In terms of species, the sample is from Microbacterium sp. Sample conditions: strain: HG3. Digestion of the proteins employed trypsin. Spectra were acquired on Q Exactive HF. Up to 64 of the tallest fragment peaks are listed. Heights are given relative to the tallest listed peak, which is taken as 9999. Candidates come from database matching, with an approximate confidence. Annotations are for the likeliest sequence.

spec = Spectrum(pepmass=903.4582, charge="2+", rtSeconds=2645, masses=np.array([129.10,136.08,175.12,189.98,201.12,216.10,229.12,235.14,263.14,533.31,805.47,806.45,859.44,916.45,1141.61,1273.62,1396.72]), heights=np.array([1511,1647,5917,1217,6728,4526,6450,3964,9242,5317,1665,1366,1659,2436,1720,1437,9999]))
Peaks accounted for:
y1 175.12
y5 533.31
y8 859.44
y9 916.45
y11 1141.61
y14 1396.72
b2 263.14
b12 1273.62
a2 235.14
int. LS 201.12
immonium Y 136.08
Match: VYFPTGPKGPNDTGLSR [0.90]
Formula: C81H124N22O25
Precursor mass error: -5.0 ppm
Cleavages seen: 7 of 16
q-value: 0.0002
Stretches of unproven order: V1-Y2, P4-G6, P7-K8, P10-D12, T13-S16